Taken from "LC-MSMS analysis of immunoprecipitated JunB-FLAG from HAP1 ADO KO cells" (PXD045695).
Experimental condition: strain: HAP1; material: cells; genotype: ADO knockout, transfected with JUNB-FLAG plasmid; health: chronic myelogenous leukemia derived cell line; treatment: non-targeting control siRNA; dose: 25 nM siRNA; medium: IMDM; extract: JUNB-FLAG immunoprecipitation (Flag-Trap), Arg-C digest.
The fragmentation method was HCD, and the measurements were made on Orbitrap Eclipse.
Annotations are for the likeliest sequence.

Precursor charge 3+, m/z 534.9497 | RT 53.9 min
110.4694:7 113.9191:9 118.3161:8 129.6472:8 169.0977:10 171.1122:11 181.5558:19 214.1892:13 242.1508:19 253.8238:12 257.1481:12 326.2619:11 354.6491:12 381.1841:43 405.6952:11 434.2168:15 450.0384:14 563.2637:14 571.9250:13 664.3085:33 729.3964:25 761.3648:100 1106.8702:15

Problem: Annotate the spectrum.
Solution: y3 at 434.2168 | y4 at 563.2637 | y5 at 664.3085 | y6 at 761.3648 | y6^2 at 381.1841 | b2 at 242.1508 | b6 at 729.3964

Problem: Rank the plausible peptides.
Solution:
* LQLKDMIPTEMQR (high, 99%)

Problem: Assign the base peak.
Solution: The ion y6 accounts for m/z 761.3648: the last 6 residues (PTEMQR), charge 1+.